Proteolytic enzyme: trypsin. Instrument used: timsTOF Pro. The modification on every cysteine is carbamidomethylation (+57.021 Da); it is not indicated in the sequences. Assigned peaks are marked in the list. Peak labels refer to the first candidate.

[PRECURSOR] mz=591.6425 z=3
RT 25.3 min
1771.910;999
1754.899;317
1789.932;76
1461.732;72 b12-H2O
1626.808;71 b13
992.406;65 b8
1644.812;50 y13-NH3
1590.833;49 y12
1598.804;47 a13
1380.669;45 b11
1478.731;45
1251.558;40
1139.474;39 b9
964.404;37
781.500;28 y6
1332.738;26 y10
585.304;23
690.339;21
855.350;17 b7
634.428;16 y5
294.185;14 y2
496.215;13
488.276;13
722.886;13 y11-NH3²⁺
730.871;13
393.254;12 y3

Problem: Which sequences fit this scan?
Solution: (pyro)-QAEEEREHFLKVFK
Estimated confidence: near certain

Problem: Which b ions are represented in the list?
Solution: b7, b8, b9, b11 and b13.

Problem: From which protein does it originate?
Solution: Ferritin (SAMN05444388_109126, A0A1M5S586), residues 55 to 68.

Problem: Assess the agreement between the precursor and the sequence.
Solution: A theoretical m/z of 591.6371 puts the error at +9.2 ppm.